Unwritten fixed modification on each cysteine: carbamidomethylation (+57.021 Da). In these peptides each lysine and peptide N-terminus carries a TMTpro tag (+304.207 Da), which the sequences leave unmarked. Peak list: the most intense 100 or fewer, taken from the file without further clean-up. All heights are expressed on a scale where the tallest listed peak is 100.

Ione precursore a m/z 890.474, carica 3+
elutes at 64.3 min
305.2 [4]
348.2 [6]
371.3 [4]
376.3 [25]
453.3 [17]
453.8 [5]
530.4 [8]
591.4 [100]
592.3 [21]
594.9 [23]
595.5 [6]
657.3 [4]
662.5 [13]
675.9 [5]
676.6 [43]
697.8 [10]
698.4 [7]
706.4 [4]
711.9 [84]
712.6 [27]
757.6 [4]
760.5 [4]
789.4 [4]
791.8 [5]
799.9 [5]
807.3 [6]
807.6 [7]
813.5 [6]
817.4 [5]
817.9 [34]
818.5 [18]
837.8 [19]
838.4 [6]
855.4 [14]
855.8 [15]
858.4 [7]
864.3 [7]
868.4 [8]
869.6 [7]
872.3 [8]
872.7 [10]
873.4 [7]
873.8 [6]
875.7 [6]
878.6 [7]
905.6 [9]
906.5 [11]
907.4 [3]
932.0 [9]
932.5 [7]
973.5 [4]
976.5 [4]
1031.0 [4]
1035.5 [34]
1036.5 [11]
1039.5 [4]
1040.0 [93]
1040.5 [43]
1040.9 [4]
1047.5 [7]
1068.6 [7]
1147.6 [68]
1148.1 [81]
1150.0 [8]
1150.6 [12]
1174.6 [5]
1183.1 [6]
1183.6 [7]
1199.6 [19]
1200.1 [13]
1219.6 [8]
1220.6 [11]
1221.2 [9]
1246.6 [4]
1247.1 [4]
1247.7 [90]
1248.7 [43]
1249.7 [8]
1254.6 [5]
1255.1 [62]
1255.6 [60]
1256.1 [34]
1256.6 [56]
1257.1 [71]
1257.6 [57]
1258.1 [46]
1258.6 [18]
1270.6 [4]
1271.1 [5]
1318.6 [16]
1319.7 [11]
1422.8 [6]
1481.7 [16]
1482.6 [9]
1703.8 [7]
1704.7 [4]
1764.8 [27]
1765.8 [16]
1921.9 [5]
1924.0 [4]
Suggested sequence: APKPGEYAPDEVTDGYVPR
Probability: 99%
PTMs: only the fixed ones
Molecular formula: C108[13C]14H187N25[15N]4O37
Bond coverage: 15 of 18
Source protein: Uncharacterized protein (KY5_4746c, A0A291QE59)
Position in protein: 72-90
Precursor neutral mass: 2668.400 Da
Order not shown by the fragments: P2-K3, P4-G5, P18-R19
Annotation:
348.2  a1
371.3  y3
376.3  b1
453.3  b3^2
530.4  b5^2
591.4  y5
592.3  y5 isotope
594.9  b6^2
676.6  b7^2
706.4  y6
711.9  b8^2
760.5  b9^2
789.4  y7-H2O
817.9  b10^2
905.6  b3
906.5  y8
907.4  y8 isotope
932.0  b12^2
973.5  b13-H2O^2
1035.5  y9
1036.5  y9 isotope
1040.0  b14^2
1068.6  b15^2
1147.6  y18^2
1150.0  b16^2
1199.6  b17^2
1247.7  y11
1248.7  y11 isotope
1318.6  y12
1319.7  y12 isotope
1422.8  b8
1481.7  y13
1482.6  y13 isotope
1764.8  y16
1765.8  y16 isotope

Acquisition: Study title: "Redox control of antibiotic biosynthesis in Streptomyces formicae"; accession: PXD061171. The sample was prepared from Streptomyces formicae. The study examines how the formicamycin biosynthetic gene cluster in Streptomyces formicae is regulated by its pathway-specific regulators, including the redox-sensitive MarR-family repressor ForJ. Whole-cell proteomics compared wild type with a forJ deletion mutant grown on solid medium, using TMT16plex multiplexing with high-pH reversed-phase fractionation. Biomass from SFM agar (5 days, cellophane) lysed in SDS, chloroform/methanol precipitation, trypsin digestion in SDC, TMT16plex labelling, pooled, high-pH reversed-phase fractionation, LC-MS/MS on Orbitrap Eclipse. Sample details: material: whole-cell biomass; medium: SFM agar; time: 5 days growth. The proteins had been digested by trypsin. Mass spectrometer: Orbitrap Eclipse. Fragmentation method: CID. MS2 resolution: low (0.5 m/z tolerance).